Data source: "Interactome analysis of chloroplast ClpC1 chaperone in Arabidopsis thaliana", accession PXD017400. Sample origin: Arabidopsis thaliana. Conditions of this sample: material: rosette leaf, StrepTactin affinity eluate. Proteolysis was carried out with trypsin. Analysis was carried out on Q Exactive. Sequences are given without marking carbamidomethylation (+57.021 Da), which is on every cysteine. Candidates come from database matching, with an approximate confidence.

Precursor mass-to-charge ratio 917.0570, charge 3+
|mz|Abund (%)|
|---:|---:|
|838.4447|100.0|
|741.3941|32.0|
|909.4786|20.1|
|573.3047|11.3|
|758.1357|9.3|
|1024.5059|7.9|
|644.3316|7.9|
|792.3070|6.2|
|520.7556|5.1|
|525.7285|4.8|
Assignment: M(ox)YQGAGGEAGGPGASGMDDDAPPASGGAGPK (confidence 30%) or MYQGAGGEAGGPGASGM(ox)DDDAPPASGGAGPK (confidence 25%) or another sequence or form (confidence 45%)
Observed mass: 2748.149 Da
Labelled peaks (top candidate):
573.3047: y7
644.3316: y8
741.3941: y9
792.3070: b8-H2O
838.4447: y10
909.4786: y11
1024.5059: y12